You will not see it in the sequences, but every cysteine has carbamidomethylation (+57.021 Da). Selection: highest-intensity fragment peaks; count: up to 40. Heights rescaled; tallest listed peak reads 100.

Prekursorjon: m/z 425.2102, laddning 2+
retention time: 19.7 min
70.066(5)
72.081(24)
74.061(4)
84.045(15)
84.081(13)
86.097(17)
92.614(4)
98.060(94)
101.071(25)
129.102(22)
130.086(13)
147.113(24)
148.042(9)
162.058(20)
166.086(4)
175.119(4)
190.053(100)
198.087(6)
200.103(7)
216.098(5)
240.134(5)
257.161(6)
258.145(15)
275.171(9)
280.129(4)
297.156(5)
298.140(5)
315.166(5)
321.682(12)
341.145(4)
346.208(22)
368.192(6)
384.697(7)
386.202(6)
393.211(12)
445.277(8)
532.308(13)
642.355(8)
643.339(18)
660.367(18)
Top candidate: (+42.01)-M(+15.99)QSVAQK 0.99
Precursor mass error: -0.4 ppm
Cleavages seen: 6 of 6
Protein match: Synaptophysin like 2 (SYPL2, A0A671TK32)
Position in protein: 1-7
Organism: Sparus aurata
Measured neutral mass: 848.406 Da
Annotated peaks: 147.113 [y1 +K]; 275.171 [y2 +Q]; 346.208 [y3 +A]; 445.277 [y4 +V]; 532.308 [y5 +S]; 660.367 [y6 +Q]; 190.053 [b1 +(+42.01)-M(+15.99)]; 129.102 [y1-H2O]; 130.086 [y1-NH3]; 257.161 [y2-H2O]; 258.145 [y2-NH3]; 642.355 [y6-H2O]; 643.339 [y6-NH3]; 321.682 [y6-H2O 2+]; 341.145 [b3-CH4SO]; 162.058 [a1]; 393.211 [p-CH4SO 2+]; 198.087 [int. QS-H2O]; 200.103 [int. AQ]; 216.098 [int. QS]; 297.156 [int. QSV-H2O]; 315.166 [int. QSV]; 386.202 [int. QSVA]; 72.081 [immonium V]; 84.045 [immonium Q-NH3]; 84.081 [immonium K-NH3]; 101.071 [immonium Q]

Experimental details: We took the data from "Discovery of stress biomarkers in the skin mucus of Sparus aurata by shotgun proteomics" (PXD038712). Sample from Sparus aurata. Conditions of this sample: material: skin mucus; treatment: hypoxia. The sample was digested using trypsin. Spectrometer: Q Exactive.